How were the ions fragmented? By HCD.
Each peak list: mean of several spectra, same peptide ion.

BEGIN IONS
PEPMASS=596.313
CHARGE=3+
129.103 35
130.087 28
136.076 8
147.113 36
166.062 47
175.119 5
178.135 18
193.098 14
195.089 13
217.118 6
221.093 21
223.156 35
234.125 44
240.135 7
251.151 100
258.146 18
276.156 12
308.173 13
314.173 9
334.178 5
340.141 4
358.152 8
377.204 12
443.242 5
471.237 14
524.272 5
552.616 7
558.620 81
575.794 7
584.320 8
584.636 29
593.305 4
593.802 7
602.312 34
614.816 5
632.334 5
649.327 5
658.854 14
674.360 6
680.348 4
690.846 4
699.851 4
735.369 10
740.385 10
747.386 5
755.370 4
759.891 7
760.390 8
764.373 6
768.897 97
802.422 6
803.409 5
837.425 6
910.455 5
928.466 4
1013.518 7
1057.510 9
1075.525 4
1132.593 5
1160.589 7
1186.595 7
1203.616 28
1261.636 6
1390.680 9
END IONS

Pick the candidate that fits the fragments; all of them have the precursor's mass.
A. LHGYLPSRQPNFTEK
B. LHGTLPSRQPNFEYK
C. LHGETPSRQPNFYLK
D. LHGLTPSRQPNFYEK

A; LHGYLPSRQPNFTEK. The matched b and y ions number 16 for A, 6 for B, 7 for C and 7 for D.

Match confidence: 0.99
Assigned peaks:
251.151 → b2
768.897 → y13(2+)
558.620 → y14(3+)
147.113 → y1
223.156 → a2
129.103 → y1-H2O
602.312 → y10(2+)
1203.616 → y10
130.087 → y1-NH3
221.093 → internal GY
258.146 → y2-H2O
471.237 → b4
658.854 → y11(2+)
193.098 → internal GY-CO
195.089 → internal HG
308.173 → b3
276.156 → y2
377.204 → y3
740.385 → y12(2+)
735.369 → y6
760.390 → y13-NH3(2+)
136.076 → immonium Y
358.152 → internal HGY
584.320 → b5
1186.595 → y10-NH3
593.802 → y10-NH3(2+)
759.891 → y13-H2O(2+)
837.425 → y14(2+)
632.334 → b11(2+)
334.178 → internal GYL
1132.593 → b10-NH3
443.242 → a4
524.272 → y4
747.386 → b13-H2O(2+)
593.305 → y10-H2O(2+)
680.348 → internal PSRQPN